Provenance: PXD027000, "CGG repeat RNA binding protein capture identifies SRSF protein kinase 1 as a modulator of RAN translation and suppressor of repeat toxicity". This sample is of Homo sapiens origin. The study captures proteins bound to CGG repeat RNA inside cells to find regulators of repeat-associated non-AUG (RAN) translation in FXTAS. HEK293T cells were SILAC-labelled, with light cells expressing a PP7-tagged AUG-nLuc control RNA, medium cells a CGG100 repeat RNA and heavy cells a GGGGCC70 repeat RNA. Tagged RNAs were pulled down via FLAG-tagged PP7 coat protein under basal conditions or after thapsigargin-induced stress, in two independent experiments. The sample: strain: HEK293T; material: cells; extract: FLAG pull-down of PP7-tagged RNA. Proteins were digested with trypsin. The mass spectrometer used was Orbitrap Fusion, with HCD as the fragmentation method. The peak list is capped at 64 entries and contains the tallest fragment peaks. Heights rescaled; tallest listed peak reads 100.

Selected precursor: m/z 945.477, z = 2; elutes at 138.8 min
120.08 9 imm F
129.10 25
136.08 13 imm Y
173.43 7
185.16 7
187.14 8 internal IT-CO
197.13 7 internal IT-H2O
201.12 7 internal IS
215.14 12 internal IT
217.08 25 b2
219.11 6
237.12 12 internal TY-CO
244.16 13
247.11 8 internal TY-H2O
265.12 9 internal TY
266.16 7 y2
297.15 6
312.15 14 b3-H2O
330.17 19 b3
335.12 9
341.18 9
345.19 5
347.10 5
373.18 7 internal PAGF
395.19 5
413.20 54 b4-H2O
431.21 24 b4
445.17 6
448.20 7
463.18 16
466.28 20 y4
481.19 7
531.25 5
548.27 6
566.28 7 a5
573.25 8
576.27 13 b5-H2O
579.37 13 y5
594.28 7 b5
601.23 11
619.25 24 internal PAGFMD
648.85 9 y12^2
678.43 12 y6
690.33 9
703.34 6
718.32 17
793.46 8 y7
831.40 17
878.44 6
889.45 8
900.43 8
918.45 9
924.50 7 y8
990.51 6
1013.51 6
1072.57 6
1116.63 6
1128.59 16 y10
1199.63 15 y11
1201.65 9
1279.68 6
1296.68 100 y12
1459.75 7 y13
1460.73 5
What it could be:
  TDITYPAGFMDVISIDK[Label:2H(4)], 99%
Elemental formula: C85H128[2H]4N18O28S | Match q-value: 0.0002 | From protein: Small ribosomal subunit protein eS4, X isoform (RPS4X, P62701) | Protein's organism: Homo sapiens | Measured neutral mass: 1888.939 Da | Order not shown by the fragments: T1-D2, G8-F9, S14-I15, D16-K17